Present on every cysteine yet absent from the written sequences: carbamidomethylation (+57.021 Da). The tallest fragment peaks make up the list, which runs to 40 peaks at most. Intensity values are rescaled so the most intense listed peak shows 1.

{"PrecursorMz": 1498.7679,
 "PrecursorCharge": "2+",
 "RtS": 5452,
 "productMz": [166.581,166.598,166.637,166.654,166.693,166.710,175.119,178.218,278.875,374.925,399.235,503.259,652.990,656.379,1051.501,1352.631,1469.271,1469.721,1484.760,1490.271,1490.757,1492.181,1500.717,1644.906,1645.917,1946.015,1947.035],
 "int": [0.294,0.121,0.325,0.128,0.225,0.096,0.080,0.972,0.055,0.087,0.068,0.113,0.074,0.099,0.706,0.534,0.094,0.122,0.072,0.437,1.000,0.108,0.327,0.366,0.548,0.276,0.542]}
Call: RLEKEVGSPHGIILDSVDAAFVCPGSSR
Posterior probability: 0.60
Annotation: y1 175.119, b3 399.235, y5 503.259, b5 656.379, y10 1051.501, y13 1352.631, precursor-NH3^2 1490.271, b15 1644.906, b15 13C 1645.917, b18 1946.015

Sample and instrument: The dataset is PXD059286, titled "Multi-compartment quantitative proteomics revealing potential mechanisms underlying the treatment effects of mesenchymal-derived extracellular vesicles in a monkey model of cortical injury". The sample was taken from Macaca mulatta. Experimental condition: material: depleted plasma; health: cortical injury of primary motor cortex; time: 14 days after injury (before second infusion). The protease here was trypsin. Recorded with HCD fragmentation (instrument: Orbitrap Fusion Lumos).